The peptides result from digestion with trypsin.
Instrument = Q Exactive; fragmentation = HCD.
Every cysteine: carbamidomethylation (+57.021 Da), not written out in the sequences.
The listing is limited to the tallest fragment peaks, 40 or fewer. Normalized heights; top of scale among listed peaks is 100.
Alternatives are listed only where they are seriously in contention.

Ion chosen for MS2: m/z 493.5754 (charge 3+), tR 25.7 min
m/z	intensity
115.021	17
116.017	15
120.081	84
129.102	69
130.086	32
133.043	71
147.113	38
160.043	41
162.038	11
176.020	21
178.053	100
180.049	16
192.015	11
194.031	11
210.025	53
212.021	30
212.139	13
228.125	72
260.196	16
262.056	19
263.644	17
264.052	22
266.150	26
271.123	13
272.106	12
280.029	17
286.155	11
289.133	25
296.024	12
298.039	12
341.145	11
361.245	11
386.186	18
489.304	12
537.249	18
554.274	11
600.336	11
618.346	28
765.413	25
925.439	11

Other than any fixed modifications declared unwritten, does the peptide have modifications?
Modifications to report: none.

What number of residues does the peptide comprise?
Its length is 12 residues.

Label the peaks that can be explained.
- 120.08: imm(F)
- 133.04: a_1
- 129.10: y_1-H2O
- 147.11: y_1
- 130.09: y_1-NH3
- 618.35: y_5
- 266.15: PPA internal
- 289.13: b_2
- 765.41: y_6
- 386.19: b_3
- 537.25: b_5-NH3
- 260.20: y_2
- 271.12: b_2-H2O
- 489.30: y_4
- 272.11: b_2-NH3
- 600.34: y_5-H2O
- 361.25: y_3
- 554.27: b_5
- 925.44: y_7

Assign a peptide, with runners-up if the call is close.
1. CKPPACFEQTIK, probability 99%

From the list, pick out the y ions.
y1, y2, y3, y4, y5, y6 and y7.

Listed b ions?
b2, b3 and b5.

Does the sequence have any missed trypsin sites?
No missed sites.